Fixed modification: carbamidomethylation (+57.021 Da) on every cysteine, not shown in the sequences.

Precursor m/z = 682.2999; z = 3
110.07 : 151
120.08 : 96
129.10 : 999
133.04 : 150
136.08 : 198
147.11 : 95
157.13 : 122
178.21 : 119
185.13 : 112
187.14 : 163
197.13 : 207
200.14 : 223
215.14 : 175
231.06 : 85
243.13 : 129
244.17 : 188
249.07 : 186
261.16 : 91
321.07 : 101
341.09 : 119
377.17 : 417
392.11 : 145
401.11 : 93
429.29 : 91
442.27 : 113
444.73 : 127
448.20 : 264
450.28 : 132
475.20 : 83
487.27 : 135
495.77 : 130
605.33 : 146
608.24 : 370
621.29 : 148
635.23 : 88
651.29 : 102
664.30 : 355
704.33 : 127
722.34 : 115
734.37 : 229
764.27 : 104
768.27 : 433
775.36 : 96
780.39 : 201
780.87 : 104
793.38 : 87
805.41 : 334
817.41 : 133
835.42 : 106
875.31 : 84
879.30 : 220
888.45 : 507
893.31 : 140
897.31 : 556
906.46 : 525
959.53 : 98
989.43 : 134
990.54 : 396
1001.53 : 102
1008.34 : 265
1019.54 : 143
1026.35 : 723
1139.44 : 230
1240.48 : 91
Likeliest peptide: LAKEYEATLEECCAKDD
Confidence in the match: confident
Calculated mass: 2043.8765 Da | Error: +0.7 ppm | Intensity explained: 61% | Precursor neutral mass: 2043.878 Da | Order taken from the database: L1-A2, K3-E4
Ions assigned: 249.07: y2, 377.17: y3, 448.20: y4, 608.24: y5, 768.27: y6, 897.31: y7, 1026.35: y8, 1139.44: y9, 1240.48: y10, 185.13: b2, 442.27: b4, 605.33: b5, 734.37: b6, 805.41: b7, 906.46: b8, 1019.54: b9, 231.06: y2-H2O, 879.30: y7-H2O, 1008.34: y8-H2O, 888.45: b8-H2O, 444.73: b8-H2O²⁺, 1001.53: b9-H2O, 157.13: a2, 187.14: internal TL-CO, 197.13: internal TL-H2O, 200.14: internal AK, 215.14: internal TL, 243.13: internal LE, 321.07: internal CC, 392.11: internal CCA, 475.20: internal CAKD, 133.04: C(cam) immonium, 136.08: Y immonium

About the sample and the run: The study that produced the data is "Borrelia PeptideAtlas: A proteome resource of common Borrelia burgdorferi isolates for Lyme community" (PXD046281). Taxon: Borreliella burgdorferi. Sample conditions: run type: fraction series; strain: B31-5A4; extract: total proteome, high pH reversed-phase fractionation; fraction: fraction 7.